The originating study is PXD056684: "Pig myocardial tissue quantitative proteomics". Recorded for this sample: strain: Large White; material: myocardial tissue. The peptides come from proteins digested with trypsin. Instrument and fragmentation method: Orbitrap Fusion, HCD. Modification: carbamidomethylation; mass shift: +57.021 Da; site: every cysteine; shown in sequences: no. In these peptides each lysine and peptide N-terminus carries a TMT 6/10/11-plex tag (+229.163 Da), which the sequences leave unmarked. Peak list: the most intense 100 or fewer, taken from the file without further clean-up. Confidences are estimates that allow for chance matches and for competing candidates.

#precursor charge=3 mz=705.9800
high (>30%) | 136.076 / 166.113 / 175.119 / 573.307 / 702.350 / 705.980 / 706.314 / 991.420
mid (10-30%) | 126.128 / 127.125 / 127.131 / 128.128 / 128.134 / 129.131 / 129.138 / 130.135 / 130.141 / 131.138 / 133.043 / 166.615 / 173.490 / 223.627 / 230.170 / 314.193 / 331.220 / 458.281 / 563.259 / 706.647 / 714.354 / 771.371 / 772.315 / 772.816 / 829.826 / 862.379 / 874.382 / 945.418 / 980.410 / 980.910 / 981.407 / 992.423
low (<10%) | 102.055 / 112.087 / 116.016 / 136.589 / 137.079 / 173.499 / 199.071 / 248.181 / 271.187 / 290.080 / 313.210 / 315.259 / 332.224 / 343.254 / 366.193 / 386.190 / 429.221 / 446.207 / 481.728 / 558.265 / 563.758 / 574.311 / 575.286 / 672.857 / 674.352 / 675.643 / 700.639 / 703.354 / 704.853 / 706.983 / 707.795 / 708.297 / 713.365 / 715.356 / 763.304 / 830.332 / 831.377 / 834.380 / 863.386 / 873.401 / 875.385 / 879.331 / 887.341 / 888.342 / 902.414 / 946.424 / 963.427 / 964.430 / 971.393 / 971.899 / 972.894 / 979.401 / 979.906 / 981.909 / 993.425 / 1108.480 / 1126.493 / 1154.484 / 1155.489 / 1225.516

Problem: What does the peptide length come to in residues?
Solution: The peptide is 15 residues long.

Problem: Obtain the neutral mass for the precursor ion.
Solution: Take the m/z, subtract 1.00728, multiply what remains by 3, and you get 2114.918 Da.

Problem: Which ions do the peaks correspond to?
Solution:
  102.055 imm E
  112.087 imm R-NH3
  126.128 reporter ion
  127.125 reporter ion
  127.131 reporter ion
  128.128 reporter ion
  128.134 reporter ion
  129.131 reporter ion
  129.138 reporter ion
  130.135 reporter ion
  130.141 reporter ion
  131.138 reporter ion
  133.043 imm C(cam)
  136.076 imm Y
  137.079 imm Y+i
  166.113 y2²⁺
  166.615 y2²⁺+i
  175.119 y1
  223.627 y3²⁺
  230.170 cleaved tag
  290.080 int EC
  313.210 y2-H2O
  314.193 y2-NH3
  315.259 a1
  331.220 y2
  332.224 y2+i
  343.254 b1
  366.193 y6²⁺
  429.221 y3-NH3
  446.207 y7²⁺
  458.281 b2
  481.728 y8²⁺
  558.265 y4-NH3
  563.259 y9²⁺
  563.758 y9²⁺+i
  573.307 b3
  574.311 b3+i
  575.286 y4
  674.352 y5
  702.350 b4
  703.354 b4+i
  705.980 p³⁺
  706.314 p³⁺+i
  706.647 p³⁺+2i
  706.983 p³⁺+3i
  707.795 y11²⁺
  708.297 y11²⁺+i
  713.365 y6-H2O
  714.354 y6-NH3
  715.356 y6-NH3+i
  763.304 y12-H2O²⁺
  772.315 y12²⁺
  772.816 y12²⁺+i
  829.826 y13²⁺
  830.332 y13²⁺+i
  834.380 a5
  862.379 b5
  863.386 b5+i
  873.401 y7-H2O
  874.382 y7-NH3
  875.385 y7-NH3+i
  887.341 y14²⁺
  945.418 y8-NH3
  946.424 y8-NH3+i
  963.427 a6
  964.430 a6+i
  991.420 b6
  992.423 b6+i
  993.425 b6+2i
  1108.480 y9-NH3
  1126.493 a7
  1154.484 b7
  1155.489 b7+i
  1225.516 b8

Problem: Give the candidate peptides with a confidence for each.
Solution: LDDECEYACGVEDRR
Posterior probability: 0.99

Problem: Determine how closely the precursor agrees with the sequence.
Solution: The calculated value is m/z 705.9806, and the resulting error is -0.9 ppm.

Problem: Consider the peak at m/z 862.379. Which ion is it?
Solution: That peak, m/z 862.379, is b5: the first 5 residues (LDDEC), charge 1+.

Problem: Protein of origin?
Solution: Titin (A0A480SN35), residues 7661 to 7675; the same sequence is also encoded elsewhere (other genes: 18).

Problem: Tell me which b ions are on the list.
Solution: b1, b2, b3, b4, b5, b6, b7 and b8.